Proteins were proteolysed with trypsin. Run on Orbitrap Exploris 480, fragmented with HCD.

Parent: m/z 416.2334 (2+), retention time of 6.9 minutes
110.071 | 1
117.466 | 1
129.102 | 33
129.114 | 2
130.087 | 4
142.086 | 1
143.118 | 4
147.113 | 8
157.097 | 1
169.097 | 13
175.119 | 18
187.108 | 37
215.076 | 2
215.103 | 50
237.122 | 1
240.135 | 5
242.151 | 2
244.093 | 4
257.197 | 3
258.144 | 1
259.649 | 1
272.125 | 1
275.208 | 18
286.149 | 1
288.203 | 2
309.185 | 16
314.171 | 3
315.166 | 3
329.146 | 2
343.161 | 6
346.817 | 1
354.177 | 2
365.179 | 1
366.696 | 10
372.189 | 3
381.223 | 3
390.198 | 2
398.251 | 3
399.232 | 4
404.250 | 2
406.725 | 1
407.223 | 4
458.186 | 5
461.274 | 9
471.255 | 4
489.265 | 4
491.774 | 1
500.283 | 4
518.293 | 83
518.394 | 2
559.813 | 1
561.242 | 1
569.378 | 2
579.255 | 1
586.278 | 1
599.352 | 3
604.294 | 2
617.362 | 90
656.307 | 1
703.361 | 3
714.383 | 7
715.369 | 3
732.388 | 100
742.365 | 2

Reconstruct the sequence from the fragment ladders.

The precursor at m/z 416.2334 with charge 2+ has a neutral mass of 830.452 Da.

y fragments, read from the C-terminus, starting with one water and one proton (19.018):
y1 147.113: +128.095 = K
y2 275.208: +128.095 = K
y3 404.250: +129.042 = E
y4 461.274: +57.024 = G
y5 518.293: +57.019 = G
y6 617.362: +99.069 = V
y7 732.388: +115.026 = D
MH+ exceeds the last y ion by 99.07, corresponding to V

b ladder, read from the N-terminal end, beginning with a proton (1.007):
b2 215.103: +214.096 = perhaps D + V (order unknown)
b3 314.171: +99.068 = V

VDVGGEKK is the matched peptide, and its calculated mass is 830.450 Da.

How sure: 99%
Matched peaks: y1-H2O (129.102); y1-NH3 (130.087); y1 (147.113); internal VG (157.097); a2 (187.108); b2 (215.103); internal EK-H2O (240.135); internal GGE (244.093); y2-H2O (257.197); internal EK (258.144); y5++ (259.649); internal DVG (272.125); y2 (275.208); y6++ (309.185); b3 (314.171); internal GEK (315.166); internal DVGG (329.146); internal VGGE (343.161); y7++ (366.696); internal GGEK (372.189); y3 (404.250); precursor-H2O++ (407.223); y4 (461.274); y5-H2O (500.283); y5 (518.293); y6-H2O (599.352); y6 (617.362); y7-H2O (714.383); y7-NH3 (715.369); y7 (732.388)